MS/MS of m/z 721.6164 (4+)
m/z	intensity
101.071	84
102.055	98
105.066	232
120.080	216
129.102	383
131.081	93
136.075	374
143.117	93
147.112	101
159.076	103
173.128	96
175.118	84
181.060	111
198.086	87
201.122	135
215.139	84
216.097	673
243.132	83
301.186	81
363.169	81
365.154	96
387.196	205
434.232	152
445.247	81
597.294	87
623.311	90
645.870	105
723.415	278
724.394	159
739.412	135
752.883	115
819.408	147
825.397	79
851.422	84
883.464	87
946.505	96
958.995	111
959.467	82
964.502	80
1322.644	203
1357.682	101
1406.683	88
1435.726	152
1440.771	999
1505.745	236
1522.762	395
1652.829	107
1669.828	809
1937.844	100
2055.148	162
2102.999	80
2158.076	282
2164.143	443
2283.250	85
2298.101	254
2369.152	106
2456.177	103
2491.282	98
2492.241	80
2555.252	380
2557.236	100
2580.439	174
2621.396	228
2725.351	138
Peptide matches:
* GTGIVSAPVPKKLLM(+15.99)M(+15.99)AGIDDC(+57.02)YTSAR (confidence 90%)
Modified residues: oxidation on M15, oxidation on M16 and carbamidomethylation on C22 | Elemental formula: C123H207N33O40S3 | Monoisotopic mass: 2882.4340 Da | Intensity explained: 24% | Bond coverage: 9 of 26 | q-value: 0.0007 | Neutral mass: 2882.436 Da | Residues the ladder does not order: G1-T2, P8-C22, T24-A26
Assigned peaks:
101.071	84	none
102.055	98	none
105.066	232	none
120.080	216	none
129.102	383	none
131.081	93	a2
136.075	374	immonium Y
143.117	93	none
147.112	101	none
159.076	103	b2
173.128	96	none
175.118	84	y1
181.060	111	none
198.086	87	b3-H2O
201.122	135	none
215.139	84	none
216.097	673	b3
243.132	83	none
301.186	81	none
363.169	81	none
365.154	96	none
387.196	205	none
434.232	152	y4
445.247	81	none
597.294	87	y5
623.311	90	none
645.870	105	none
723.415	278	none
724.394	159	none
739.412	135	none
752.883	115	none
819.408	147	y22+++
825.397	79	none
851.422	84	none
883.464	87	none
946.505	96	none
958.995	111	none
959.467	82	none
964.502	80	none
1322.644	203	none
1357.682	101	none
1406.683	88	none
1435.726	152	none
1440.771	999	none
1505.745	236	none
1522.762	395	none
1652.829	107	none
1669.828	809	none
1937.844	100	none
2055.148	162	none
2102.999	80	none
2158.076	282	none
2164.143	443	none
2283.250	85	none
2298.101	254	y20
2369.152	106	y21
2456.177	103	y22
2491.282	98	none
2492.241	80	none
2555.252	380	y23
2557.236	100	none
2580.439	174	none
2621.396	228	none
2725.351	138	y25

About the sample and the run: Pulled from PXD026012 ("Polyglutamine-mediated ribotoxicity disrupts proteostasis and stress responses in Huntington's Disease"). The study covers Homo sapiens and Mus musculus. The proteins had been digested by trypsin. Peaks come from MaxQuant's processed lists, in which most multiply charged fragments are given as 1+.